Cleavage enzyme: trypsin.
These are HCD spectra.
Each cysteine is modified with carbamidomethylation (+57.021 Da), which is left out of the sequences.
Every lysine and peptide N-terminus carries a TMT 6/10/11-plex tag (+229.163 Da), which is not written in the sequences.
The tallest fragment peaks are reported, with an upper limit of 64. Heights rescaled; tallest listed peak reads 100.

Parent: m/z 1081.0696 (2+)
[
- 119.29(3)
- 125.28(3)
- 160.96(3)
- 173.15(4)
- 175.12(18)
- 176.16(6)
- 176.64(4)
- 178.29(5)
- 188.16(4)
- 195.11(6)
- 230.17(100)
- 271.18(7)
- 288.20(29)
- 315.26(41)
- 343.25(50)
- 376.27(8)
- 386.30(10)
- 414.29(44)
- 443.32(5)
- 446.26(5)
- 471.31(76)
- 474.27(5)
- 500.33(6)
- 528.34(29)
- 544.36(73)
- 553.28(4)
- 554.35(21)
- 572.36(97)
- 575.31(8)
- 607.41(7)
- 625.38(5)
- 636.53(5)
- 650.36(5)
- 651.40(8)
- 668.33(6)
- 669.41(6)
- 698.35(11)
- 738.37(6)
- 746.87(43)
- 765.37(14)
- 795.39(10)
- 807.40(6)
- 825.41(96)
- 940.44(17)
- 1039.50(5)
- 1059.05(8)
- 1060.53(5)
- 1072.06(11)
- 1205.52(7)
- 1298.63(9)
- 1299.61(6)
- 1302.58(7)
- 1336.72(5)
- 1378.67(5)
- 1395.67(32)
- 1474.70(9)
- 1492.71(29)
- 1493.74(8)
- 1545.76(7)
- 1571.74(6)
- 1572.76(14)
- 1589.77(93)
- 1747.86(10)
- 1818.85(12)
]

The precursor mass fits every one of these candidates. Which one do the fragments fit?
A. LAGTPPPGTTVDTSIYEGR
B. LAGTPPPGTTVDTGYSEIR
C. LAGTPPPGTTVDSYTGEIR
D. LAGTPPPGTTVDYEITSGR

Answer: C
Matching b and y ions: 19 for A, 20 for B, 22 for C and 19 for D.

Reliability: 99%
Ion assignments:
230.17: intact tag
572.36: b4+
825.41: y7+
1589.77: y15+
471.31: b3+
544.36: a4+
343.25: b1+
414.29: b2+
746.87: y14++
315.26: a1+
1395.67: y13+
1492.71: y14+
288.20: y2+
554.35: b4-H2O+
175.12: y1+
940.44: y8+
1572.76: y15-NH3+
698.35: y13++
1072.06: p-H2O++
795.39: y15++
386.30: a2+
1747.86: y17+
1474.70: y14-H2O+
1298.63: y12+
575.31: y5+
651.40: b5-H2O+
271.18: y2-NH3+
738.37: y6+
807.40: y7-H2O+
669.41: b5+
195.11: int PP
1039.50: y9+
474.27: y4+
443.32: a3+
1336.72: b12+